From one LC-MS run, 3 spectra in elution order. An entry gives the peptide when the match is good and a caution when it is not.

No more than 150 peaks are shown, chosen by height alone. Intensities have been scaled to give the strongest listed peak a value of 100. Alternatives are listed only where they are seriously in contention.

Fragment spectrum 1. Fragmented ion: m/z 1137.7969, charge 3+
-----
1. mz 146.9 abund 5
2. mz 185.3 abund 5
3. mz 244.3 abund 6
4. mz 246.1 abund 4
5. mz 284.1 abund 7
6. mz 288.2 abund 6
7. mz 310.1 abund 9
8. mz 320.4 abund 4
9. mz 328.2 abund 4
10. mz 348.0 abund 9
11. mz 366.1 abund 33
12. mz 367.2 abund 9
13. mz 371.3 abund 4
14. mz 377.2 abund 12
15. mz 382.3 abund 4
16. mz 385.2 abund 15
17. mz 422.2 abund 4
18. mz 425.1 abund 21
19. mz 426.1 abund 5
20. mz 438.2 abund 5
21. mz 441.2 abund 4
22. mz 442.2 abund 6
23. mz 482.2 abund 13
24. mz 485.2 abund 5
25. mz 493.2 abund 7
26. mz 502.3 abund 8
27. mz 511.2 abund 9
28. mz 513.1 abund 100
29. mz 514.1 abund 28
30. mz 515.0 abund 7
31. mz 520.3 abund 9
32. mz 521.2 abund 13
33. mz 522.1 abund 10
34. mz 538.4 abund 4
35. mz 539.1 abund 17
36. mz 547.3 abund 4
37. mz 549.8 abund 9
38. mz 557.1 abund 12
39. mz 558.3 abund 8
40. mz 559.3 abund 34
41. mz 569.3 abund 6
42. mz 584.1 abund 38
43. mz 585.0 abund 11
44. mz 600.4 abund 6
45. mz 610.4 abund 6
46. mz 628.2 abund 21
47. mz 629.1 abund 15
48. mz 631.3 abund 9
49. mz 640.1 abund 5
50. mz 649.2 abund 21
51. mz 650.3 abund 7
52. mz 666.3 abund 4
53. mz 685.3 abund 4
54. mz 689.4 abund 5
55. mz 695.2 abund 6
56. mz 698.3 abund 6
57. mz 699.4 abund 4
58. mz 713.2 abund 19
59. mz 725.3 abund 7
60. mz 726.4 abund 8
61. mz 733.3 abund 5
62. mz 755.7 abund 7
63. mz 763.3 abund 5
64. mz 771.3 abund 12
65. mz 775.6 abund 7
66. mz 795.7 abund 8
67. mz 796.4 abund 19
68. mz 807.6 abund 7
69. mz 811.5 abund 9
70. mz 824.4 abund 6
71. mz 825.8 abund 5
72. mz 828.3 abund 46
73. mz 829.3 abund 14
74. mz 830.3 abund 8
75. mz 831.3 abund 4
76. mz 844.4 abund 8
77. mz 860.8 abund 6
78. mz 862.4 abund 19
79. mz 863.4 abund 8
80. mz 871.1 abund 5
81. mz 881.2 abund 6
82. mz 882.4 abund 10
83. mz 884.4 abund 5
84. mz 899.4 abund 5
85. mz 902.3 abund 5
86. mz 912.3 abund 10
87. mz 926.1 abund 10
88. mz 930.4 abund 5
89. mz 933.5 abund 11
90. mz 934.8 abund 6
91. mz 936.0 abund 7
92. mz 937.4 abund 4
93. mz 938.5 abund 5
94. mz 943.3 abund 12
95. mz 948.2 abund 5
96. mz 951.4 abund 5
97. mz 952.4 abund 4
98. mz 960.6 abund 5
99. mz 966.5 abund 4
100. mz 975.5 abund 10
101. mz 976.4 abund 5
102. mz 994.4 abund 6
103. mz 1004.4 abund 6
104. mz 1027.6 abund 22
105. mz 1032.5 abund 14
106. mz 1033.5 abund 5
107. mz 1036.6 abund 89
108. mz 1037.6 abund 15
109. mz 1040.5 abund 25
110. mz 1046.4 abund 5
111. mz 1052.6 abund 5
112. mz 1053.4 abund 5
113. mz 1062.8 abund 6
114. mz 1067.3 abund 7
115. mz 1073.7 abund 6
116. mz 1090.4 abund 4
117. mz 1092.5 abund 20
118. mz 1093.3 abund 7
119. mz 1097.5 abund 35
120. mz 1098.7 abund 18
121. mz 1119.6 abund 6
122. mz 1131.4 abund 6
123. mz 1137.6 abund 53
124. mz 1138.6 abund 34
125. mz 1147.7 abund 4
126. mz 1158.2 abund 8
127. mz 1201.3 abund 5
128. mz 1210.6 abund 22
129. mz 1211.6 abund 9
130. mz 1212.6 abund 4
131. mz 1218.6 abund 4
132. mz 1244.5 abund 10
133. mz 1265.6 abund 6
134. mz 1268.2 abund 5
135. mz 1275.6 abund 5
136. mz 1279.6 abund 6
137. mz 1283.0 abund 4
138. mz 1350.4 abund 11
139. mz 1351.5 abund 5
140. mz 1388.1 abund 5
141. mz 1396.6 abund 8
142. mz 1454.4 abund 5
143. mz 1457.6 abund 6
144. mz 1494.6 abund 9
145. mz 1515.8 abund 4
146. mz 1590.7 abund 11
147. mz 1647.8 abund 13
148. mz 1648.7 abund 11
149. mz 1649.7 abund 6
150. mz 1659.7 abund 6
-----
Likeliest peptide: GGGGDM[+15.9949]AEPSEAGDAPPDDGPPGELGPDGPDGPEEK with a sodium ion in place of a proton (+21.982 Da); the site is not settled
Confidence: possible
Peak assignments: 513.1 b6 | 1036.6 y21 2+ | 828.3 y8 | 584.1 b7 | 1097.5 y11 | 559.3 y5 | 366.1 b5 | 514.1 b6 isotope | 1040.5 y10 | 1210.6 y12 | 1092.5 b24-H2O 2+ | 713.2 b8 | 1098.7 y11 isotope | 829.3 y8 isotope | 1647.8 y17 | 771.3 y7 | 943.3 y9 | 585.0 b7 isotope | 1350.4 y28 2+ | 1648.7 y17 isotope | 1590.7 y16 | 367.2 b5 isotope | 1211.6 y12 isotope | 1158.2 y24 2+ or b25 2+ | 502.3 y4 | 1396.6 y14

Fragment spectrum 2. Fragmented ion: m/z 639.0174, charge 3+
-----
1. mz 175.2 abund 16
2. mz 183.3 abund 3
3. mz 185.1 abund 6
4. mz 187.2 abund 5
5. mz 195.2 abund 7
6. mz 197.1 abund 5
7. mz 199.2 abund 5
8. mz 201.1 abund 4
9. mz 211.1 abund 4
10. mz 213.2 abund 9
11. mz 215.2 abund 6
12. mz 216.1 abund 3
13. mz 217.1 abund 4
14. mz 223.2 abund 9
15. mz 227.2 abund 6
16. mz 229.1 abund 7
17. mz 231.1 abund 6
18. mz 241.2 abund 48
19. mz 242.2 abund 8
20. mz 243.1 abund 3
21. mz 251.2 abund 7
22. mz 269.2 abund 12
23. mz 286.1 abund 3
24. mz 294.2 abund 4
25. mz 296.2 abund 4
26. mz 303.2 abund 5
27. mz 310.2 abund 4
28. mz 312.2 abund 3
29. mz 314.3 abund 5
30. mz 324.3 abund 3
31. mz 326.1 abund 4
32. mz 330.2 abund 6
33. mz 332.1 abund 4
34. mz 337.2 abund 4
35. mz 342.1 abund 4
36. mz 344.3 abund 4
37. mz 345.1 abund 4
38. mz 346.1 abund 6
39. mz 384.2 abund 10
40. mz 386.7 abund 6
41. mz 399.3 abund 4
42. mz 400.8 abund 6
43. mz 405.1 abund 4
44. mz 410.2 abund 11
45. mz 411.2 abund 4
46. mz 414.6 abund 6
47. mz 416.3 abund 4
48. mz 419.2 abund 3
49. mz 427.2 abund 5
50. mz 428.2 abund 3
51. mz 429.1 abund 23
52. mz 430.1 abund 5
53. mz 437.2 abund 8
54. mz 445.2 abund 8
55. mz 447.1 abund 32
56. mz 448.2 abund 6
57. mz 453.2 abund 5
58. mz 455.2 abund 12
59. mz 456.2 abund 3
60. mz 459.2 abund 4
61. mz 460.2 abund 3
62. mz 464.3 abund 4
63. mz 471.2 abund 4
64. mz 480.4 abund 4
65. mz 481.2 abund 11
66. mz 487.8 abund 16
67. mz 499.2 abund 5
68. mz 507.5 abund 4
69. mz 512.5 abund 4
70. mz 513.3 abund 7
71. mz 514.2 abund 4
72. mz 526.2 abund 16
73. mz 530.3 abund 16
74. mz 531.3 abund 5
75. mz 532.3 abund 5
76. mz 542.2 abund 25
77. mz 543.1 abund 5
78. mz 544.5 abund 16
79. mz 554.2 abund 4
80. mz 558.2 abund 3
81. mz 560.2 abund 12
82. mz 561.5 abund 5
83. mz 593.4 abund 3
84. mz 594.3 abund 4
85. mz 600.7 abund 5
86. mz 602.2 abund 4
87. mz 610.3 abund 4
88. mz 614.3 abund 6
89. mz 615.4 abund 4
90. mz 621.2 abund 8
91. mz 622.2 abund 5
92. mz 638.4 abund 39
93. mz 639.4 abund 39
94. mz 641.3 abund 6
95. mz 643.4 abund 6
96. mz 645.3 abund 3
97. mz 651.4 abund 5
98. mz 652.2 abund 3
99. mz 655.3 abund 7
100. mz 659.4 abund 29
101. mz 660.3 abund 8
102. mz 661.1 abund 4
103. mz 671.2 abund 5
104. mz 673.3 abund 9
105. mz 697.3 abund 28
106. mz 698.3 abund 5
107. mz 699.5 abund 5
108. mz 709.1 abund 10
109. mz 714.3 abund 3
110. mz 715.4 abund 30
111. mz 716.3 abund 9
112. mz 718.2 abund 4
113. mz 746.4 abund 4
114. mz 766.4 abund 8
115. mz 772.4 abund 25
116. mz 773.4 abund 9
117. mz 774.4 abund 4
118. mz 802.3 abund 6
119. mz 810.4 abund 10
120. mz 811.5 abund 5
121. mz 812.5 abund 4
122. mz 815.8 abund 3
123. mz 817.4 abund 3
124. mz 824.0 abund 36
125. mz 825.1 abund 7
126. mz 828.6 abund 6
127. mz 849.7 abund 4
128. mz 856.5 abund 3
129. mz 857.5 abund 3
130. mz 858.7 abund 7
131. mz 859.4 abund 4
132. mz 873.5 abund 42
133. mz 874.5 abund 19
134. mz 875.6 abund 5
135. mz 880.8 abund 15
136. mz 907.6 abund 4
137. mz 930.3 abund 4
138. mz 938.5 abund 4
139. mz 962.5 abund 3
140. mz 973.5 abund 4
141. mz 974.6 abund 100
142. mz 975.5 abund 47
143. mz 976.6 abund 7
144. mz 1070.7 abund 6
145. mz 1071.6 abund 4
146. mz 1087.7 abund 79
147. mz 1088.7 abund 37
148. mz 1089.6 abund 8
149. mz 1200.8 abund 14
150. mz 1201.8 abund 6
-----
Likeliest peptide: [+42.0106]-ILDDDTIITTLENLKR
Confidence: probable
Peak assignments: 974.6 y8 | 1087.7 y9 | 241.2 a2 | 975.5 y8 isotope | 873.5 y7 | 1088.7 y9 isotope | 824.0 y14 2+ | 715.4 b6 | 659.4 y5 | 697.3 b6-H2O | 772.4 y6 | 874.5 y7 isotope | 544.5 y9 2+ | 175.2 y1 | 487.8 y8 2+ | 530.3 y4 | 880.8 y15 2+ | 1200.8 y10 | 269.2 b2 | 481.2 b4-H2O | 384.2 b3 | 810.4 b7-H2O | 709.1 y12 2+ | 773.4 y6 isotope | 716.3 b6 isotope | 660.3 y5 isotope | 251.2 b2-H2O | 614.3 b5 | 1201.8 y10 isotope | 811.5 b7-H2O isotope | 303.2 y2 | 531.3 y4 isotope | 698.3 b6-H2O isotope | 499.2 b4 | 416.3 y3

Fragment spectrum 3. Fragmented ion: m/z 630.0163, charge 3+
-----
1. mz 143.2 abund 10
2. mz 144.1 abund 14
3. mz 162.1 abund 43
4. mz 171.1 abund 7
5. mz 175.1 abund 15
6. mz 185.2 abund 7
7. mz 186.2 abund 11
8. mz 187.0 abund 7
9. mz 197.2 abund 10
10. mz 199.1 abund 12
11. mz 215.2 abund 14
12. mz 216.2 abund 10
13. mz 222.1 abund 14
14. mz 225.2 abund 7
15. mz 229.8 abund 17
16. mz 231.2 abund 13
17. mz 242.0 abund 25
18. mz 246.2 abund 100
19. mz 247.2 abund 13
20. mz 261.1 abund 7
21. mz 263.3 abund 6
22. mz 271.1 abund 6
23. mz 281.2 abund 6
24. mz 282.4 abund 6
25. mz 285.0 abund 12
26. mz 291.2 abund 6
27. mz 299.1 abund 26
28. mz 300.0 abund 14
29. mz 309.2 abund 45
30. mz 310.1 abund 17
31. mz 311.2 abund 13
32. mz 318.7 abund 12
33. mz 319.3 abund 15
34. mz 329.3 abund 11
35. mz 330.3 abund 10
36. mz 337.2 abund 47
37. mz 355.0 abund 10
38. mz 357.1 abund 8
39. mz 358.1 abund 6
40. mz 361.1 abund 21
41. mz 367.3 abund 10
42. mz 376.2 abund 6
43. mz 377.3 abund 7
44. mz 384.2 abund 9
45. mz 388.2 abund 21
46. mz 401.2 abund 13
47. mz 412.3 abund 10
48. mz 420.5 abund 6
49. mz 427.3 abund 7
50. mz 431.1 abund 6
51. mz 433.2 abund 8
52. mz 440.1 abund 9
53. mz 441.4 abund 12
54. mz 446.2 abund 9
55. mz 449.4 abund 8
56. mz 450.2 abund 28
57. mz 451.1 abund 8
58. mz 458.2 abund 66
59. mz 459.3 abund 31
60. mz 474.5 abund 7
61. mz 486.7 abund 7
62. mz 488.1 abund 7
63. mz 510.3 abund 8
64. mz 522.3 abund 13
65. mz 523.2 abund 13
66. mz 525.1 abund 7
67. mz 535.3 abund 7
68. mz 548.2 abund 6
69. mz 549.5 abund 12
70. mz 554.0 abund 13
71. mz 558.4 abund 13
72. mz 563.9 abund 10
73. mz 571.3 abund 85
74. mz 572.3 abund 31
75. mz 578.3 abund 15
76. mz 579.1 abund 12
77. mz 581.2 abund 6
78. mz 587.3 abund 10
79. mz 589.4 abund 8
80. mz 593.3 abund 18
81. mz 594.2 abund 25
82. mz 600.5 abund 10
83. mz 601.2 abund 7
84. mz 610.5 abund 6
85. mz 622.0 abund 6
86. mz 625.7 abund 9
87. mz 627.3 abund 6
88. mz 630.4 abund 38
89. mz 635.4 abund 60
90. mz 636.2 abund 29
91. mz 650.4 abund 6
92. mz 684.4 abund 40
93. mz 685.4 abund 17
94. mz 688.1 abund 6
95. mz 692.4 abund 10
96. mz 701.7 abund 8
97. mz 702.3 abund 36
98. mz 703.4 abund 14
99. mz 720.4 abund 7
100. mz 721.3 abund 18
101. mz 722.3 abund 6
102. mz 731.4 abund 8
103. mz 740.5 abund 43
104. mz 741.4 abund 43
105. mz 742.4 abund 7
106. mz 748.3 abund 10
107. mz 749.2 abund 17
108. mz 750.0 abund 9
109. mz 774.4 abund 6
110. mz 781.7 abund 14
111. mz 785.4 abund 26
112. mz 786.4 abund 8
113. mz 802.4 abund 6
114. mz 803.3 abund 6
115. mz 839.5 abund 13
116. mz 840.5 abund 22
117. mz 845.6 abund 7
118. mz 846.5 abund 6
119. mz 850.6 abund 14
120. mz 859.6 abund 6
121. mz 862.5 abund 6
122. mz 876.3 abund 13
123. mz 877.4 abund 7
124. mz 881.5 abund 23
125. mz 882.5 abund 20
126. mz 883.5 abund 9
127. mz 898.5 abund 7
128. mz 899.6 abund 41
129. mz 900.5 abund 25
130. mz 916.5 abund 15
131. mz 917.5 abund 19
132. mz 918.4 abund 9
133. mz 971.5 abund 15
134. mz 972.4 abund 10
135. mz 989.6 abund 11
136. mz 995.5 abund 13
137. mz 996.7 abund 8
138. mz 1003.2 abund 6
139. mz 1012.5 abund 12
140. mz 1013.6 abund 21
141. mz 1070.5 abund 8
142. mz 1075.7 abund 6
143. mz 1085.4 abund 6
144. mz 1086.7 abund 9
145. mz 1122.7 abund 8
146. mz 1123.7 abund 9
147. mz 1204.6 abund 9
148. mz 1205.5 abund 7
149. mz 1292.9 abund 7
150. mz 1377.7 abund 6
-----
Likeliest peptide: [+42.0106]-FFLQGIQLNTILPDAR
Confidence: likely
Peak assignments: 246.2 y2 | 571.3 y5 | 458.2 y4 | 635.4 b5 | 337.2 b2 | 309.2 a2 | 162.1 a1 | 899.6 y8 | 684.4 y6 | 572.3 y5 isotope | 636.2 b5 isotope | 450.2 b3 or y8 2+ | 785.4 y7 | 900.5 y8 isotope | 361.1 y3 | 229.8 y4 2+ | 685.4 y6 isotope | 578.3 b4 | 175.1 y1 | 995.5 y9-NH3 | 1012.5 y9 | 989.6 b8 | 1204.6 b10 | 996.7 y9-NH3 isotope | 786.4 y7 isotope | 731.4 b6-NH3 | 1205.5 b10 isotope | 650.4 b11-H2O 2+

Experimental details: The study covers Homo sapiens and Mus musculus. Conditions of this sample: extract: in-gel tryptic digest. The proteins were cleaved with trypsin. The mass spectrometer used was Orbitrap Fusion Lumos, with HCD as the fragmentation method. Fragments were measured at unit resolution, so match them within 0.5 m/z.